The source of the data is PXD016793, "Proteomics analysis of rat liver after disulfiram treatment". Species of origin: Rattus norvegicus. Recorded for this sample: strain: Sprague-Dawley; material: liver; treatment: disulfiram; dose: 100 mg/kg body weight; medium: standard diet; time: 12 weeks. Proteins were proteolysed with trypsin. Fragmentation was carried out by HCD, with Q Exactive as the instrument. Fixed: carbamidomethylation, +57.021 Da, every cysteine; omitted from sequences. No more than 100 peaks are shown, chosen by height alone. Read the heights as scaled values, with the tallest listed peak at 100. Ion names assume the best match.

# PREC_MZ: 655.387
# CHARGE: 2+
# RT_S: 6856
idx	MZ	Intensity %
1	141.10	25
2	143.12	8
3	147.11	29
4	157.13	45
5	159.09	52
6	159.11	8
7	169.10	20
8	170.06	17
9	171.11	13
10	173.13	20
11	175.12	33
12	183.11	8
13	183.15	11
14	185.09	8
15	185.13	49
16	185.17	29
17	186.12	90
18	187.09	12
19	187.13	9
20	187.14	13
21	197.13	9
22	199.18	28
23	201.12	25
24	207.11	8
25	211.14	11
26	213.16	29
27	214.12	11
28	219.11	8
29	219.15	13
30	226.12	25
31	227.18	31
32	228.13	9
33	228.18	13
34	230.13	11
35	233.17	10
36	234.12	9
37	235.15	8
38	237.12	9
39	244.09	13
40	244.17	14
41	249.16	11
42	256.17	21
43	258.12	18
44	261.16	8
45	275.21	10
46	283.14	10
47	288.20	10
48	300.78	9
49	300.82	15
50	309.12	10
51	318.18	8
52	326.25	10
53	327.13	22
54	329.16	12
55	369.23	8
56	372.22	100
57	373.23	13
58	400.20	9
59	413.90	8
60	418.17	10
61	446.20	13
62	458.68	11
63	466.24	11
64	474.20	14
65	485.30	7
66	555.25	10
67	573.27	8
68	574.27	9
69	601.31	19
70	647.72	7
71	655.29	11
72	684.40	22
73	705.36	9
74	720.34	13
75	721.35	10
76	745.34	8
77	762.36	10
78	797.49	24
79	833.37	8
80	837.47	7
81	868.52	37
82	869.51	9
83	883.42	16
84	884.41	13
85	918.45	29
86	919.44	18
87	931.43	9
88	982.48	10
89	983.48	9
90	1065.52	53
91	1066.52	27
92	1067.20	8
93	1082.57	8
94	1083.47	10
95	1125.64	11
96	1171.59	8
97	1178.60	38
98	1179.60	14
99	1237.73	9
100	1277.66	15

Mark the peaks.
147.11 y1; 157.13 a2; 159.09 W immonium; 185.13 b2; 256.17 b3; 329.16 int AWA; 372.22 y3; 373.23 y3 13C; 684.40 y6; 797.49 y7; 868.52 y8; 1125.64 y10

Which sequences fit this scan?
AIAWALAQIPQK - 99%

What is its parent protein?
UDP-glucuronosyltransferase 2B17 (Ugt2b17, P08542), residues 324 to 335; number of other genes with the same peptide: 7.

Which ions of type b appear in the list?
b2 and b3.

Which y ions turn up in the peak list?
y1, y3, y6, y7, y8 and y10.